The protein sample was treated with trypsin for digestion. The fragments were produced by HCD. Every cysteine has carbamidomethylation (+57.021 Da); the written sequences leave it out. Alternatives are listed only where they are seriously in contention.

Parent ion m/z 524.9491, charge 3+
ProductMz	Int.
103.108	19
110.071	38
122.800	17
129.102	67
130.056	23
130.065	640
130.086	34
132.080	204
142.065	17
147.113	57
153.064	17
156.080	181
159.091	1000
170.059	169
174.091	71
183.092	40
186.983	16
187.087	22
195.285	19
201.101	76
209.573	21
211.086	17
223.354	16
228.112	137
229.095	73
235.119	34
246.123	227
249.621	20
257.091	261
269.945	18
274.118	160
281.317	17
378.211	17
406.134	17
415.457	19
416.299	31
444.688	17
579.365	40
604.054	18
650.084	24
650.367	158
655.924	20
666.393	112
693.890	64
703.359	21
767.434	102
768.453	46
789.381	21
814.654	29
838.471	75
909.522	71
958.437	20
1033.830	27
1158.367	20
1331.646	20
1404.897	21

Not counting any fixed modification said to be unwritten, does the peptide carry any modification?
No modifications to list.

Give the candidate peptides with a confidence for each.
WSPHRAATSYRLK 0.99

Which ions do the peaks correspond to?
| m/z | ion |
|---|---|
| 110.071 | imm. H |
| 129.102 | y1-H2O |
| 130.086 | y1-NH3 |
| 147.113 | y1 |
| 159.091 | imm. W |
| 235.119 | int. PH |
| 246.123 | a2 |
| 274.118 | b2 |
| 416.299 | y3 |
| 579.365 | y4 |
| 650.367 | y11²⁺ |
| 666.393 | y5 |
| 693.890 | y12²⁺ |
| 767.434 | y6 |
| 789.381 | b7-NH3 |
| 838.471 | y7 |
| 909.522 | y8 |

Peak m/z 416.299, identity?
mz=416.299; ion=y3; description=the last 3 residues (RLK), charge 1+